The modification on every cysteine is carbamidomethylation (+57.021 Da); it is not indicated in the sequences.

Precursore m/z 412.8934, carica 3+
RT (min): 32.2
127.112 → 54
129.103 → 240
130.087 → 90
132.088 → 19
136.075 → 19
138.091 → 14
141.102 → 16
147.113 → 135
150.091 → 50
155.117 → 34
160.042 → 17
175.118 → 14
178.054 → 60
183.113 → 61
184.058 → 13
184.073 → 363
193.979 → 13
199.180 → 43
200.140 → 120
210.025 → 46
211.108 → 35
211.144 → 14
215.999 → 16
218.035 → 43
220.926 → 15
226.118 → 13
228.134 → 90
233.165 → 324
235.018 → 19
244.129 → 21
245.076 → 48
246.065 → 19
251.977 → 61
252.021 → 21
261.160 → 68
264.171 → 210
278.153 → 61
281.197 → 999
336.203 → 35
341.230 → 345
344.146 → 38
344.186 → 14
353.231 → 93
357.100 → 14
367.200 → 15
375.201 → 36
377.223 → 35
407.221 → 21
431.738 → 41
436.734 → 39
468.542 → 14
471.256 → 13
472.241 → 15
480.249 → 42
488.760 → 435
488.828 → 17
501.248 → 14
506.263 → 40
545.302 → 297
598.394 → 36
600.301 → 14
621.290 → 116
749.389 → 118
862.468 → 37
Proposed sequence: FLNLKDEVMK, 0.99
PTMs: none | Elemental formula: C56H93N13O16S | Calculated mass: 1235.6584 Da | Error: -0.0 ppm | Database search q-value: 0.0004 | Source protein: Small ribosomal subunit protein uS5 (rps2, P27685) | Protein positions: 86-95 | Species: Dictyostelium discoideum | Observed mass: 1235.658 Da | Order not shown by the fragments: none
Fragment annotation:
127.112 → 54 <?>
129.103 → 240 <y1-H2O>
130.087 → 90 <y1-NH3>
132.088 → 19 <?>
136.075 → 19 <?>
138.091 → 14 <?>
141.102 → 16 <?>
147.113 → 135 <y1>
150.091 → 50 <?>
155.117 → 34 <?>
160.042 → 17 <?>
175.118 → 14 <?>
178.054 → 60 <?>
183.113 → 61 <?>
184.058 → 13 <?>
184.073 → 363 <?>
193.979 → 13 <?>
199.180 → 43 <?>
200.140 → 120 <?>
210.025 → 46 <?>
211.108 → 35 <?>
211.144 → 14 <?>
215.999 → 16 <?>
218.035 → 43 <?>
220.926 → 15 <?>
226.118 → 13 <?>
228.134 → 90 <?>
233.165 → 324 <a2>
235.018 → 19 <?>
244.129 → 21 <?>
245.076 → 48 <?>
246.065 → 19 <?>
251.977 → 61 <?>
252.021 → 21 <?>
261.160 → 68 <b2>
264.171 → 210 <?>
278.153 → 61 <y2>
281.197 → 999 <?>
336.203 → 35 <?>
341.230 → 345 <?>
344.146 → 38 <int(DEV)>
344.186 → 14 <?>
353.231 → 93 <?>
357.100 → 14 <?>
367.200 → 15 <?>
375.201 → 36 <b3>
377.223 → 35 <y3>
407.221 → 21 <parent-NH3+++>
431.738 → 41 <y7++>
436.734 → 39 <?>
468.542 → 14 <?>
471.256 → 13 <b4-NH3>
472.241 → 15 <int(KDEV)>
480.249 → 42 <y8-NH3++>
488.760 → 435 <y8++>
488.828 → 17 <?>
501.248 → 14 <?>
506.263 → 40 <y4>
545.302 → 297 <y9++>
598.394 → 36 <?>
600.301 → 14 <?>
621.290 → 116 <y5>
749.389 → 118 <y6>
862.468 → 37 <y7>

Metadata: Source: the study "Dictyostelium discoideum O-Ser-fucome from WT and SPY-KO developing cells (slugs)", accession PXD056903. Sample species: Dictyostelium discoideum. O-fucosylated proteins of Dictyostelium discoideum slugs were captured by immunoprecipitation with anti-O-Ser-fucose antibodies. Wild-type AX3 was compared with a spy knockout lacking the O-fucosyltransferase, using three biological replicates with three technical replicates each. Conditions of this sample: strain: AX3; genotype: wild type; treatment: immunoprecipitation with anti-O-Ser-fucose antibody; extract: anti-FOS immunoprecipitate. The proteins underwent trypsin digestion. Precursors were fragmented using HCD; instrument: Q Exactive Plus.